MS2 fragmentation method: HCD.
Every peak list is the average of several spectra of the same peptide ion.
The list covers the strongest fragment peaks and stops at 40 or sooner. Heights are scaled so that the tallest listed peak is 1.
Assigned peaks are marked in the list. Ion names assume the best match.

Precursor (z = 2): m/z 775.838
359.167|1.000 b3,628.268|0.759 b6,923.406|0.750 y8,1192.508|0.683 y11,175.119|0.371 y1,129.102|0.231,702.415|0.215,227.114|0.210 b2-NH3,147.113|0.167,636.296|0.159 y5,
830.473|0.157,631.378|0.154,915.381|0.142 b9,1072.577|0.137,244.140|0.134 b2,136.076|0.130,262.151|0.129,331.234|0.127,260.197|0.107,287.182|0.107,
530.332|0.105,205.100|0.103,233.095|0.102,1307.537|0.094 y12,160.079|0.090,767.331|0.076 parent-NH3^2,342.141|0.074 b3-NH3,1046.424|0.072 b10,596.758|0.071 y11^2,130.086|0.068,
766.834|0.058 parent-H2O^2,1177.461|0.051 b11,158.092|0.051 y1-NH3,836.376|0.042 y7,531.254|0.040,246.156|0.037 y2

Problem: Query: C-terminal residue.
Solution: It is arginine (R).

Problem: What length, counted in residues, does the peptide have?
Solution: Its length is 14 residues.

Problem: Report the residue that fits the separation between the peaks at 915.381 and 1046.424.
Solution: With a residue mass of 131.040, methionine (M) matches the gap of 131.043.

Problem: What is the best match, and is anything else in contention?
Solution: SRDPGDSAEMMQAR [confident, 99%]